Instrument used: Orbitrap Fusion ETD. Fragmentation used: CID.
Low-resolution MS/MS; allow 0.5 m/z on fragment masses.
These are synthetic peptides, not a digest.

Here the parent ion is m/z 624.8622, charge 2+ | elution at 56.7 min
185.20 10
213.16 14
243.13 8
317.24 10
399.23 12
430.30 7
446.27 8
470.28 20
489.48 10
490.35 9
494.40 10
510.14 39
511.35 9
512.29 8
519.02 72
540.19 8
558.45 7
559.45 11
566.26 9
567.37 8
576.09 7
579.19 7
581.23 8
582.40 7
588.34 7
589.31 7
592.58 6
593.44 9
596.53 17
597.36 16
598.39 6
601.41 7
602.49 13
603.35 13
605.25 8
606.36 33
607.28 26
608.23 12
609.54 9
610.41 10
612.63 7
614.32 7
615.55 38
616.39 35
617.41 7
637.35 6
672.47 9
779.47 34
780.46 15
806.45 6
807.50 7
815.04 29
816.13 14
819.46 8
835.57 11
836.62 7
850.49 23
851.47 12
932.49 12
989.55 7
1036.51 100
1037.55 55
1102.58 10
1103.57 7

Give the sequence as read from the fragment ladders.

Converting the precursor at m/z 624.8622 (2+) to neutral mass gives 1247.710 Da.

Starting from water plus a proton (19.018), the y series reads from the C-terminus:
y ion 317.24: +298.22 = unidentified residues
y ion 430.30: +113.06 = L/I
y ion 779.47: +349.17 = perhaps W + Y (order unknown)
y ion 850.49: +71.02 = A
y ion 1036.51: +186.02 = W
Taking the last y ion from MH+ leaves 212.21 = perhaps D + P, or L/I + V (order unknown)

Starting from a proton (1.007), the b series reads from the N-terminus:
b2 213.16: +212.15 = perhaps D + P, or L/I + V (order unknown)
b3 399.23: +186.07 = W
b4 470.28: +71.05 = A
b6 819.46: +349.18 = perhaps W + Y (order unknown)
b7 932.49: +113.03 = L/I
b8 989.55: +57.06 = G
b9 1102.58: +113.03 = L/I
Final b -> MH+ less water: 128.13 = K/Q

These steps get as far as [212.15]WA[349.18]LGL(K/Q), leaving the gaps open. Mass does not tell L from I, so L stands for either.

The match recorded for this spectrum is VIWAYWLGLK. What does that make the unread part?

212.15: VI, 212.152 by calculation
349.18: YW, 349.143 by calculation
The whole peptide comes to 1247.707 Da, against 1247.710 measured.

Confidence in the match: 99%
Identified fragments: 185.20 = a2, 213.16 = b2, 243.13 = y2-NH3, 317.24 = y3, 399.23 = b3, 430.30 = y4, 470.28 = b4, 519.02 = y8²⁺, 605.25 = a5, 615.55 = p-H2O²⁺, 779.47 = y6, 780.46 = y6 13C, 819.46 = b6, 850.49 = y7, 851.47 = y7 13C, 932.49 = b7, 989.55 = b8, 1036.51 = y8, 1037.55 = y8 13C, 1102.58 = b9, 1103.57 = b9 13C